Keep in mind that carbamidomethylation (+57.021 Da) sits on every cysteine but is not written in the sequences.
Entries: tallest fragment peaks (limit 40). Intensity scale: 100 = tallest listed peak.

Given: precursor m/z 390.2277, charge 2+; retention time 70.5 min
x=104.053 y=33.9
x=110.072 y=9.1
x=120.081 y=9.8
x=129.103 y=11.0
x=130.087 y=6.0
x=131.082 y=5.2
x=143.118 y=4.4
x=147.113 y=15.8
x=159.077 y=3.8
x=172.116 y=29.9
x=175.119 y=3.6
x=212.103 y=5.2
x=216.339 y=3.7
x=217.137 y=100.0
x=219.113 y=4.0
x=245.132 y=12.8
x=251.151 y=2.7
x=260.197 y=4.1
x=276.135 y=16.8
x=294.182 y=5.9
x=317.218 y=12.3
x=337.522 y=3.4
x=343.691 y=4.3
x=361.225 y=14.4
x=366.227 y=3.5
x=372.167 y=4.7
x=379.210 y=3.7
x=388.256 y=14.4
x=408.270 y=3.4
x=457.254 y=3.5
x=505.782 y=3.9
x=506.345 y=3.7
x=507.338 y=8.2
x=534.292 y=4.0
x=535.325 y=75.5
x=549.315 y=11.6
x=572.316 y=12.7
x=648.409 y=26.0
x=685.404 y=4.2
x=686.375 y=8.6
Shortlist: {"MIFAGIK": "high, 99%"}
Formula: C37H62N8O8S; Precursor error: -0.4 ppm; Bond coverage: 6 of 6; Order taken from the database: none
Fragment matches: 217.137 -> a_2, 535.325 -> y_5, 104.053 -> imm. M, 648.409 -> y_6, 276.135 -> internal FAG, 147.113 -> y_1, 388.256 -> y_4, 245.132 -> b_2, 317.218 -> y_3, 129.103 -> y_1-H2O, 120.081 -> imm. F, 130.087 -> y_1-NH3, 260.197 -> y_2, 219.113 -> internal FA

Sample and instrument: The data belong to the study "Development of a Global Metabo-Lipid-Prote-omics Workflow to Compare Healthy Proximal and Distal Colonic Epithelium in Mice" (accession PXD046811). Material from Mus musculus was analysed. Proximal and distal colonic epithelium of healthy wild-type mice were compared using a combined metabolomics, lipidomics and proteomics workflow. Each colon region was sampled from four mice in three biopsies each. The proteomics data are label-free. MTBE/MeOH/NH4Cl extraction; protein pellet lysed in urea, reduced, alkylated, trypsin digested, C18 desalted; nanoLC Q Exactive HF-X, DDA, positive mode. The proteins were cleaved with trypsin. The measurements used Q Exactive HF-X as the mass spectrometer and HCD for fragmentation.